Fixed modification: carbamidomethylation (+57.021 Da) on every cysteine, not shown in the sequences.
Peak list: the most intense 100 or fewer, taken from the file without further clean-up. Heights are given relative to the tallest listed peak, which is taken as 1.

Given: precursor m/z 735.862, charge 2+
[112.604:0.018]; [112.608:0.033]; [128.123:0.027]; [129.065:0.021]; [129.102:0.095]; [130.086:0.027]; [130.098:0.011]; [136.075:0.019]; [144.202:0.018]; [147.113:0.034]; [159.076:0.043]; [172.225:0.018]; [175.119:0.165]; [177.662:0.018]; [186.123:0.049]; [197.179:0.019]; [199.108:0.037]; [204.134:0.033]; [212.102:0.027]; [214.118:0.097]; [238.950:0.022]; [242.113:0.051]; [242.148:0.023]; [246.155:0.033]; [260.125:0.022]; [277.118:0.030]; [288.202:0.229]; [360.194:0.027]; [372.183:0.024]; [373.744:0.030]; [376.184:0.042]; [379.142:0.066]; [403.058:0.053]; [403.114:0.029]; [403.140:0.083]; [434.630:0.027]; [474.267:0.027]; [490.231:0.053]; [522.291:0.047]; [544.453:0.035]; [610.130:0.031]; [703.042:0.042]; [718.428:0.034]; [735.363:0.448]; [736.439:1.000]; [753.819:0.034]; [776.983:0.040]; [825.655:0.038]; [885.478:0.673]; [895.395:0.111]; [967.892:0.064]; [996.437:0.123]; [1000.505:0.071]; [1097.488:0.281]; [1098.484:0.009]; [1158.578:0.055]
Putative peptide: TPNSADPQSVVEAR
Probability correct: 0.99
Also possible: nothing close
Chemical formula: C60H99N19O24
Calculated monoisotopic mass: 1469.7110 Da
Matched intensity: 22%
Backbone bonds with an ion: 7 of 13
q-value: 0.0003
Observed mass: 1469.709 Da
Fragment assignments: 885.48 (y8) | 175.12 (y1) | 1000.51 (y9) | 1158.58 (y11) | 199.11 (b2) | 246.16 (y2) | 474.27 (y4)

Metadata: Sample from Schistosoma mansoni. Sample details: material: esophageal fragment of adult worm; time: adult, 45 days after mouse infection. Digestion protease: trypsin. What were the spectra measured on? Q Exactive HF.